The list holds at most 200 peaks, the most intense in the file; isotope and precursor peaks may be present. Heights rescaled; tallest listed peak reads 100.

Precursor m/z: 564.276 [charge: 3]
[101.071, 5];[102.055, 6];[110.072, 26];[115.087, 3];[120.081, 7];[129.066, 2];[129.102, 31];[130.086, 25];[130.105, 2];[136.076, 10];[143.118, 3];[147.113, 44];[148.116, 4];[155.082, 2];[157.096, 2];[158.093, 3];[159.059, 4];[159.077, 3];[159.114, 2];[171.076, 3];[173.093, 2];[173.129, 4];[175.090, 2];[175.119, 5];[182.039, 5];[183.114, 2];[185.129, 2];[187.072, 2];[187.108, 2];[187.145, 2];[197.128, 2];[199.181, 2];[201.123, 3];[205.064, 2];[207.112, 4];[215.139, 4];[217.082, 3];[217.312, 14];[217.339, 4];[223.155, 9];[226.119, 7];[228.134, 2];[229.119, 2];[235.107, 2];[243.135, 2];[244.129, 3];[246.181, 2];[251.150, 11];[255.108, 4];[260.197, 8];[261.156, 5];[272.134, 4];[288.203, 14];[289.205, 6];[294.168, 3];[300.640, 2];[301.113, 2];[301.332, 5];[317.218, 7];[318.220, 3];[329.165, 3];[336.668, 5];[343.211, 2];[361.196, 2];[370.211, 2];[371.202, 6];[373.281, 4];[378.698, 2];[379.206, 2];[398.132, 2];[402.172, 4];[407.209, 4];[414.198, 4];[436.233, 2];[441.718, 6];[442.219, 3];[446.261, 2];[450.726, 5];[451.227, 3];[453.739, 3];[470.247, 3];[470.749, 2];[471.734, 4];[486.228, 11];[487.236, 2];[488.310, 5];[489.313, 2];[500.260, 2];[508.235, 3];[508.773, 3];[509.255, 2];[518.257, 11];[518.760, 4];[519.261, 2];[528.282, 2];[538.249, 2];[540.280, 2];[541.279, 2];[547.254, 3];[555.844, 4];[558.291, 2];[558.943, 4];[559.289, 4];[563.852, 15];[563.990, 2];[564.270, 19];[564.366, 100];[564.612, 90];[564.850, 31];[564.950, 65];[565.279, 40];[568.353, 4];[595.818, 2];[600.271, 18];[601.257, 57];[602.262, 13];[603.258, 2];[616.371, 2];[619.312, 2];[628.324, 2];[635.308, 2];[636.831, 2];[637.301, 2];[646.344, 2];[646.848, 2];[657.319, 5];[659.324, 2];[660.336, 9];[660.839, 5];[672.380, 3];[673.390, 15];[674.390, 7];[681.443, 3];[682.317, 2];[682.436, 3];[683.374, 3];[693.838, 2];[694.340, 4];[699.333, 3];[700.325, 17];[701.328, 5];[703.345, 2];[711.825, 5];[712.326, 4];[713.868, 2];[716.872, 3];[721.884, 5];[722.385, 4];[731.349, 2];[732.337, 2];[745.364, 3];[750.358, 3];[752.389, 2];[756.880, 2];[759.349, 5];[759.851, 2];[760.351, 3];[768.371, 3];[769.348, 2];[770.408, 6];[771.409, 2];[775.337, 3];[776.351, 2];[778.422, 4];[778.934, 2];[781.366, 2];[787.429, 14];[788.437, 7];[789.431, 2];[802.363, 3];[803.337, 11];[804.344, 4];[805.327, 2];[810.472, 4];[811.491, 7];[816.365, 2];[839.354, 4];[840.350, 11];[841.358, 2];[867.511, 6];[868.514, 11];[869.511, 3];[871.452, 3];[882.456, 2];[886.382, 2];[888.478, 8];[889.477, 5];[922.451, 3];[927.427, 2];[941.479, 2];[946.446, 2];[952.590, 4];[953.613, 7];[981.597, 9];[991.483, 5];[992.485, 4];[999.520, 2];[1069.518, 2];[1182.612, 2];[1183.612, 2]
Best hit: DRVN(+0.98)DVCTNGQDLIK
Assignment confidence: confident, 99%
Mods: deamidation on N4 | Chemical formula: C68H115N21O27S | Theoretical neutral mass: 1689.7992 Da | Intensity explained: 30% | Bonds covered: 13 of 14 | Protein's organism: Mus musculus | Residues the ladder does not order: D1-R2
Labelled peaks:
101.07,imm Q
129.10,y1-H2O
130.09,y1-NH3
130.11,y1-H2O+i
147.11,y1
148.12,y1+i
187.15,y3(2+)
235.11,b4-NH3(2+)
255.11,b2-NH3
260.20,y2
272.13,b2
301.11,int GQD
343.21,a3
371.20,b3
373.28,y3
402.17,b7(2+)
414.20,int GQDL
436.23,y8-NH3(2+)
486.23,b4
487.24,b4+i
488.31,y4
489.31,y4+i
564.27,parent(3+)
601.26,b5
602.26,b5+i
616.37,y5
673.39,y6
674.39,y6+i
682.32,b6-H2O
700.33,b6
701.33,b6+i
770.41,y7-NH3
771.41,y7-NH3+i
775.34,a7
787.43,y7
788.44,y7+i
803.34,b7
804.34,b7+i
871.45,y8-NH3
886.38,b8-H2O
888.48,y8
889.48,y8+i
991.48,y9
992.49,y9+i

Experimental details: Sample: Mus musculus. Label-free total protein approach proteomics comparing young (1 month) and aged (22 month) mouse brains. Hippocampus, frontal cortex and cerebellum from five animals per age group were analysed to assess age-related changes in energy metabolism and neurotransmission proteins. The sample: strain: C57BL/10J; extract: SDS lysate, MED FASP LysC and trypsin digest. Protein cleavage by trypsin. Measured on Q Exactive HF (HCD).